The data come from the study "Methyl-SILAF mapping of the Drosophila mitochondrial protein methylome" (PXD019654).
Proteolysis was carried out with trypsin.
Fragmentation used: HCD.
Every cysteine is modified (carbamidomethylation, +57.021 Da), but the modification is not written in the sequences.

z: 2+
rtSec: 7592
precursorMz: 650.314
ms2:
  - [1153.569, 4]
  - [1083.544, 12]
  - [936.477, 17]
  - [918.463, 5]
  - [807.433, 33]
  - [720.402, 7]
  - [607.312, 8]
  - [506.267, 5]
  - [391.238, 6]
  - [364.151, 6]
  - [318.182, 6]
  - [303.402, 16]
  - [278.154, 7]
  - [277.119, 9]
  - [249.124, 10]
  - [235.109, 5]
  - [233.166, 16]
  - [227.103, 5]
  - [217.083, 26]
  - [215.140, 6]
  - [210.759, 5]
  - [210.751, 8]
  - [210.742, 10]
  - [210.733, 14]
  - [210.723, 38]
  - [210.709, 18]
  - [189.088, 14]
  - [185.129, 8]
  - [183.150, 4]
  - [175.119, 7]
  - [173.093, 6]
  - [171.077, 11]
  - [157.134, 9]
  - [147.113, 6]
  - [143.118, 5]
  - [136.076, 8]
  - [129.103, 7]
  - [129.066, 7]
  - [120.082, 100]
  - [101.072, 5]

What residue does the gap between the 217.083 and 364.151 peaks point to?
A gap of 147.068 fits phenylalanine (F), residue mass 147.068.

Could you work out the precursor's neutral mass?
(m/z − 1.00728) × 2 = 1298.613 Da.

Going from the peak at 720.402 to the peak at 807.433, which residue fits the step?
The separation is 87.031, consistent with serine (S) at residue mass 87.032.

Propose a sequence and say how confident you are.
* TDFESLTDLMK | secure, 99%

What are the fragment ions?
  120.082 imm. F
  807.433 y7
  217.083 b2
  936.477 y8
  189.088 a2
  1083.544 y9
  249.124 int(FE-CO)
  277.119 int(FE)
  607.312 y5
  129.103 y1-H2O
  278.154 y2
  720.402 y6
  215.140 int(LT)
  391.238 y3
  147.113 y1
  364.151 b3
  506.267 y4
  918.463 y8-H2O